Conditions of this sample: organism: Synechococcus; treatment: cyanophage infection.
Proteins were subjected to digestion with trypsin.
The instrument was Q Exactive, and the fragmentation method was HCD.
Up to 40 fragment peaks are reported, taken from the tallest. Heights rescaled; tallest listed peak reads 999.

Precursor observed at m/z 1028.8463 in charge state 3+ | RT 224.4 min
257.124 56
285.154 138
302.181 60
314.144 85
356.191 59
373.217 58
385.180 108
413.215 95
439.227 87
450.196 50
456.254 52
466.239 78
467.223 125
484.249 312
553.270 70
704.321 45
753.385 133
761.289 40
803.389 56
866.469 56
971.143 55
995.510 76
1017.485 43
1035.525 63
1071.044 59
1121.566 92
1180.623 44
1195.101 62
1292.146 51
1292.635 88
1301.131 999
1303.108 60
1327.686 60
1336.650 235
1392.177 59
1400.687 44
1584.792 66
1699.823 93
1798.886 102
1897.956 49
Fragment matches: 466.239 y3; 553.270 y4; 753.385 y6; 866.469 y7; 995.510 y8; 1180.623 y9; 1327.686 y10; 1584.792 y12; 1699.823 y13; 1798.886 y14; 1897.956 y15; 1035.525 y17++; 1071.044 y18++; 1121.566 y19++; 1195.101 y20++; 1301.131 y22++; 1336.650 y23++; 1400.687 y24++; 285.154 b3; 413.215 b4; 484.249 b5; 1292.635 y22-NH3++; 1392.177 y24-NH3++; 467.223 b5-NH3; 456.254 a5; 257.124 internal QQ; 314.144 internal GQQ; 385.180 internal GQQA
Ranking:
1) VGQQAPDFTATAVVDQEFK(+57.02)EISLSQYR 90%
PTMs: carbamidomethylation on K19
Molecular formula: C136H210N36O46
Theoretical neutral mass: 3083.5200 Da
Error: -0.9 ppm
Matched intensity: 84%
Bond coverage: 18 of 26
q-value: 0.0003
Precursor neutral mass: 3083.517 Da